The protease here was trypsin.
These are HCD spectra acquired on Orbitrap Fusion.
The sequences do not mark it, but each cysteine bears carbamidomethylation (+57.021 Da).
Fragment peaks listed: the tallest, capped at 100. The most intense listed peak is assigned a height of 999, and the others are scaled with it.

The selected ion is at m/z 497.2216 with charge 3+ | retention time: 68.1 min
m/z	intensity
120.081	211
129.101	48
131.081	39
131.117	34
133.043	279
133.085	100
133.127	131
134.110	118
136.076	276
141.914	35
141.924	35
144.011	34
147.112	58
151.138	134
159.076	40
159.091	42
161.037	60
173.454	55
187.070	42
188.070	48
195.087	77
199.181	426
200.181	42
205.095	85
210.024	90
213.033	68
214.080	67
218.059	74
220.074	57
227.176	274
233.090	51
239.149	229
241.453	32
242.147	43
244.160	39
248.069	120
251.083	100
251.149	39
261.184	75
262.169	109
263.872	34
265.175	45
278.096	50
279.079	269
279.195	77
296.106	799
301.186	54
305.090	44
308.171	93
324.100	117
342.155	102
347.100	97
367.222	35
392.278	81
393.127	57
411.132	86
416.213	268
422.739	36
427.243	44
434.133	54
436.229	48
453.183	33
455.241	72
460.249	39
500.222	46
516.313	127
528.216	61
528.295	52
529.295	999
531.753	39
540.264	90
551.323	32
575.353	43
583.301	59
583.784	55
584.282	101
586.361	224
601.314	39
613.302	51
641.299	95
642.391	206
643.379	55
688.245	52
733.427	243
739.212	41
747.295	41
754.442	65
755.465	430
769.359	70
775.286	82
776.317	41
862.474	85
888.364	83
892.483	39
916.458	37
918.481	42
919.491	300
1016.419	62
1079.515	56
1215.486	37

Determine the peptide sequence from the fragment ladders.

Precursor (3+) at m/z 497.2216: neutral mass 1488.643 Da.

Starting from water plus a proton (19.018), the y series reads from the C-terminus:
y1 151.138: +132.120 = K(+4.03)
y2 279.195: +128.057 = Q
y3 392.278: +113.083 = L/I
y5 586.361: +194.083 = perhaps G + H (order unknown)
y6 733.427: +147.066 = F
y7 862.474: +129.047 = E
y8 919.491: +57.017 = G
y9 1079.515: +160.024 = C(+57.02)
Delta mass, final y ion to intact peptide (MH+): 410.14 = residues not identified by this step

From a start of one proton (1.007), the b ions read from the N-terminal end:
b2 324.100: +323.093 = perhaps C(+57.02) + Y (order unknown)
b3 411.132: +87.032 = S

These steps get as far as [323.093]SCGEF[194.083]LQK[Label:2H(4)], leaving the gaps open. Each L may be isoleucine.

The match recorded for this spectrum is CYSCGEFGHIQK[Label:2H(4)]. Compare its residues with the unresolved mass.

323.093: C[Carbamidomethyl]Y, 323.094 by calculation
194.083: GH, 194.080 by calculation
Total: 1488.643 Da calculated, 1488.643 Da from the precursor.

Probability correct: 99%
Annotated peaks:
120.081 → F immonium
133.043 → a1+
133.127 → y1-H2O+
134.110 → y1-NH3+
136.076 → Y immonium
151.138 → y1+
261.184 → y2-H2O+
262.169 → y2-NH3+
265.175 → y4++
279.195 → y2+
296.106 → a2+
305.090 → internal SCG
308.171 → internal GHI
324.100 → b2+
342.155 → internal FGH
347.100 → internal CGE
367.222 → y6++
392.278 → y3+
393.127 → b3-H2O+
411.132 → b3+
422.739 → y7-H2O++
434.133 → internal SCGE
436.229 → internal GHIQ
455.241 → internal FGHI
460.249 → y8++
531.753 → y9-NH3++
540.264 → y9++
583.784 → y10++
586.361 → y5+
733.427 → y6+
739.212 → b6-H2O+
862.474 → y7+
919.491 → y8+
1079.515 → y9+